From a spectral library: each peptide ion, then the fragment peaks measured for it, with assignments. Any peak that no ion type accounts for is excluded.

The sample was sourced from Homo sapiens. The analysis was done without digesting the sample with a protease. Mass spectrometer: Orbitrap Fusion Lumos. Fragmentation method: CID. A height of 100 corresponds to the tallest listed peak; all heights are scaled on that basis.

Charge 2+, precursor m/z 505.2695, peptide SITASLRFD
173.128 Th / 30 "a2"
201.123 Th / 12 "b2"
281.112 Th / 45 "y2"
355.196 Th / 11 "b4-H2O"
396.205 Th / 23 "y7-H2O²⁺"
405.210 Th / 11 "y7²⁺"
437.214 Th / 23 "y3"
550.296 Th / 29 "y4"
637.331 Th / 59 "y5"
708.369 Th / 11 "y6"
729.427 Th / 50 "b7"
809.414 Th / 100 "y7"
876.501 Th / 10 "b8"
Est. probability: 99%